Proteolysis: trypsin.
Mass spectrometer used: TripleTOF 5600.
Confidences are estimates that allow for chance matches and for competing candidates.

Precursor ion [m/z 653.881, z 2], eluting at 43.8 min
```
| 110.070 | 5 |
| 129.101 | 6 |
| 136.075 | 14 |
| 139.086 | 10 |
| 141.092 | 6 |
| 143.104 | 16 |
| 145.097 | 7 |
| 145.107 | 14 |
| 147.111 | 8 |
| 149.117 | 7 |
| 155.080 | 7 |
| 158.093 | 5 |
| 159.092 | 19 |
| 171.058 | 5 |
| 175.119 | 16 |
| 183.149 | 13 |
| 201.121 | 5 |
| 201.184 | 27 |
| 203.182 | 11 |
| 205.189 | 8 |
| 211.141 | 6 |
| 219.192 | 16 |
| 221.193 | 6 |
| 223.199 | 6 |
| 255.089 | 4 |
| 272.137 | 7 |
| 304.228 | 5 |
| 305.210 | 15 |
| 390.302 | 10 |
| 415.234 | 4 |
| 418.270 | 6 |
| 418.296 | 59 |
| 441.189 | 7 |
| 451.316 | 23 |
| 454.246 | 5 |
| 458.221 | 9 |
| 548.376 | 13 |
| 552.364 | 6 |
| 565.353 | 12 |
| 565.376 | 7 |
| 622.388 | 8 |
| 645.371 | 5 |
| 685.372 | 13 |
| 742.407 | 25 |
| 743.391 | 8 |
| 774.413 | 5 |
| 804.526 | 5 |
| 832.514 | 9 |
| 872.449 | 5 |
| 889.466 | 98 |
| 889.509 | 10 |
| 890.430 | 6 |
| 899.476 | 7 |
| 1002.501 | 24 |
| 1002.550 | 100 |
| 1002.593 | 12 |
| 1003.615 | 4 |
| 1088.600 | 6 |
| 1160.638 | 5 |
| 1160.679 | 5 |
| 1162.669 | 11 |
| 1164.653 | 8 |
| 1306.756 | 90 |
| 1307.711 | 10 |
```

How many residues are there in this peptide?
The peptide has 8 residues.

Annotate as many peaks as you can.
175.119 = y1 +R, 685.372 = y5, 742.407 = y6 +G, 889.466 = y7 +F, 418.296 = b1 +(+304.21)-I, 565.376 = b2 +F, 622.388 = b3 +G, 832.514 = b5 +PI, 158.093 = y1-NH3, 272.137 = y2-NH3, 458.221 = y3-NH3, 872.449 = y7-NH3, 390.302 = a1, 804.526 = a5, 645.371 = prec-NH3 2+, 1306.756 = prec, 415.234 = int FGPI, 454.246 = int GPIW, 159.092 = Imm-W, 305.210 = cleaved tag

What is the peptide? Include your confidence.
(+304.21)-IFGPIWNR (very strong)